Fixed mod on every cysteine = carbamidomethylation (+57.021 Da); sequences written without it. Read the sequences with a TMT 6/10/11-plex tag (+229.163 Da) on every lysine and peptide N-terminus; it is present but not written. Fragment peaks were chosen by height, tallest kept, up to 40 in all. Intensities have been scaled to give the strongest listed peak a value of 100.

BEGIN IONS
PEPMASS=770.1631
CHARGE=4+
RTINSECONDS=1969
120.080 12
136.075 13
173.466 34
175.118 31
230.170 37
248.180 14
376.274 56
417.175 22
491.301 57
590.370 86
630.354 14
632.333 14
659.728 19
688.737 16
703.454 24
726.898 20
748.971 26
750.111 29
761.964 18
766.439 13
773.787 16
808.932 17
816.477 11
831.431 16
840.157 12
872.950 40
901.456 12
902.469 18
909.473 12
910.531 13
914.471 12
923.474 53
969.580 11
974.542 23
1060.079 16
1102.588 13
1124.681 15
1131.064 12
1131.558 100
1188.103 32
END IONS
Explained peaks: y1 376.274; y2 491.301; y3 590.370; y4 703.454; b9^2+ 726.898; b11^2+ 872.950; b12^2+ 923.474; b16^2+ 1131.558; b17^2+ 1188.103; b12-18^2+ 914.471; int(PFGD) 417.175; immonium F 120.080; immonium Y 136.075; intact tag 230.170
Peptide: GCALTTFDKYETPFGDLIVDK (0.90)
Calculated mass: 3076.6400 Da; Bonds covered: 8 of 20; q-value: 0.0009; Protein match: MEMO1 family protein (CTHT_0048080, G0SAX0); Species: Chaetomium thermophilum; Order not shown by the fragments: G1-K9, Y10-E11, P13-D16

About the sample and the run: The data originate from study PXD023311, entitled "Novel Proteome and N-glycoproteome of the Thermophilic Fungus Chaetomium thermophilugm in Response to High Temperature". The sample under study is from Thermochaetoides thermophila. The sample: strain: CGMCC 3.17990; material: mycelium; medium: CCM medium; time: 3 days growth; temperature: 30, 50 and 55 °C mixed in one TMT set; fraction: 6. The protease used was trypsin. Instrument: Q Exactive Plus; fragmentation: HCD.